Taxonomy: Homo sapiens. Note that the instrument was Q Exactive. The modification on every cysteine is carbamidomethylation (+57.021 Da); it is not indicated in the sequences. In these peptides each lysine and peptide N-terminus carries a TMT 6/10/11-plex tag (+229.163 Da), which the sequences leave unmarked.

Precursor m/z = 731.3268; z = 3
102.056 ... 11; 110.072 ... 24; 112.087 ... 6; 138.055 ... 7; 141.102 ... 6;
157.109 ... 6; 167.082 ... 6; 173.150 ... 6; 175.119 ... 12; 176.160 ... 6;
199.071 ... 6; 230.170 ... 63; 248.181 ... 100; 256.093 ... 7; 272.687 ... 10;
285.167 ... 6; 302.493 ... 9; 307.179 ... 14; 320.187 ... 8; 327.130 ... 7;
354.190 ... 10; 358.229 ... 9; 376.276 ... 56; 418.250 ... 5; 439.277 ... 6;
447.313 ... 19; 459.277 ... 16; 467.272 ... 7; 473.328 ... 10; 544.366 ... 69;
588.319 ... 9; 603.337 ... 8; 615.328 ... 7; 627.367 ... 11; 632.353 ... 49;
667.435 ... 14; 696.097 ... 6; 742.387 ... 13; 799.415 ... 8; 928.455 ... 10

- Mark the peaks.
  * 376.28 = y1 +K
* 447.31 = y2 +A
* 544.37 = y3 +P
* 272.69 = y3++
* 358.23 = b1 +Q
* 459.28 = b2 +T
* 627.37 = b4 +PA
* 742.39 = b5 +D
* 799.42 = b6 +G
* 928.46 = b7 +E
* 102.06 = immonium E
* 230.17 = intact tag

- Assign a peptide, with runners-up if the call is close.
  * QTPADGEAS[+79.9663]GES[+79.9663]EPAK, 90%

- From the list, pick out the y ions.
  y1, y2 and y3.

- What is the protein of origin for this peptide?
  Solute carrier family 12 member 2 (SLC12A2, P55011), residues 115 to 130.